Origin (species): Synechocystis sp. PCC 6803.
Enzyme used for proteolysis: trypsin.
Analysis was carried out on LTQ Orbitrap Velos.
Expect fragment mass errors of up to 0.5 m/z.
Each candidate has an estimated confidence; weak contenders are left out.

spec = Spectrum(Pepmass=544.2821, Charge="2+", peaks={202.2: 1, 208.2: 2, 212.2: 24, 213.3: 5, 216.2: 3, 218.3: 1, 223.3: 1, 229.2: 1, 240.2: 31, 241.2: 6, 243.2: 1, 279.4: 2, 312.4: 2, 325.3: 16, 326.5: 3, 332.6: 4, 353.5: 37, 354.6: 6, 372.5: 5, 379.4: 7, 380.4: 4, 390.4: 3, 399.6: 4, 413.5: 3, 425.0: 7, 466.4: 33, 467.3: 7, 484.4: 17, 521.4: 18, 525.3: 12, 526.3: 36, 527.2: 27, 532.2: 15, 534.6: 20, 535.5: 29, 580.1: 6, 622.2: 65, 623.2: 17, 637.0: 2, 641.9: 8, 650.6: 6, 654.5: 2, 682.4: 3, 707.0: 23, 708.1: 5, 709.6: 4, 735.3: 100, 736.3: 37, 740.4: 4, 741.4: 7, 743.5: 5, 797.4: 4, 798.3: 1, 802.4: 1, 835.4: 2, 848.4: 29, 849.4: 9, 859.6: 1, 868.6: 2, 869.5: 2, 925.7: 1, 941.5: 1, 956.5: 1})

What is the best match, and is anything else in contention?
#1 [-17.0265]-QKLIQDM[+15.9949]GR (prob. 90%)

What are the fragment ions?
a2 at 212.2, b2 at 240.2, a3 at 325.3, b3 at 353.5, b3 isotope at 354.6, y3 at 379.4, y7²⁺ at 425.0, b4 at 466.4, b4 isotope at 467.3, precursor-H2O²⁺ at 535.5, y5 at 622.2, y5 isotope at 623.2, b6 at 709.6, y6 at 735.3, y6 isotope at 736.3, y7 at 848.4, y7 isotope at 849.4